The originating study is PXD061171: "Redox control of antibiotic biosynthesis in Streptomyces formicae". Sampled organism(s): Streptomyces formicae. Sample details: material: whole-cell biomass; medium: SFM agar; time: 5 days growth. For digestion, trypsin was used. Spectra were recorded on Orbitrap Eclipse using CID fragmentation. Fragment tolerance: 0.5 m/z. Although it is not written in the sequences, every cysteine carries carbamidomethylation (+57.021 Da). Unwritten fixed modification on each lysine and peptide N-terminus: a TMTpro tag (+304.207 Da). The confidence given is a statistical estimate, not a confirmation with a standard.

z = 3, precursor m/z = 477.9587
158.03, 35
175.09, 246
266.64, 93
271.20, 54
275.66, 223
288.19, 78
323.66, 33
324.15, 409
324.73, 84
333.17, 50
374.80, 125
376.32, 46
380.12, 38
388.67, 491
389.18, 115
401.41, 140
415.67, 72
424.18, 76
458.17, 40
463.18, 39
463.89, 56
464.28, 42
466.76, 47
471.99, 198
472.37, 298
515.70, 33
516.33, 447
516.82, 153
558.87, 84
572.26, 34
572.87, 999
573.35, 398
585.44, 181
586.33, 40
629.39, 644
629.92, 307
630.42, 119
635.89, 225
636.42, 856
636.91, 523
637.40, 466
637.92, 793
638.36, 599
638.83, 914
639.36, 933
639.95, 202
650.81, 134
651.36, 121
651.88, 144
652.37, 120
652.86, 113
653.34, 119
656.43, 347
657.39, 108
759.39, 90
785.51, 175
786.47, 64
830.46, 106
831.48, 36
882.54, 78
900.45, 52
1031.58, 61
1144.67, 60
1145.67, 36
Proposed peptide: ARDEALAIIR
Reliability: near certain, 99%
Calculated mass: 1430.8530 Da
Precursor mass error: +0.9 ppm
Explained intensity: 39%
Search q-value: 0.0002
Neutral mass: 1430.854 Da
Peak assignments:
175.09  y1
288.19  y2
401.41  y3
472.37  y4
585.44  y5
656.43  y6
785.51  y7
900.45  y8
376.32  b1
266.64  b2^2
324.15  b3^2
388.67  b4^2
424.18  b5^2
1031.58  b7
516.33  b7^2
1144.67  b8
572.87  b8^2
158.03  y1-NH3
271.20  y2-NH3
882.54  y8-H2O
759.39  b4-NH3
830.46  b5-NH3
629.39  b9^2 or b3-H2O
586.33  y5 isotope
657.39  y6 isotope
786.47  y7 isotope
831.48  b5-NH3 isotope
1145.67  b8 isotope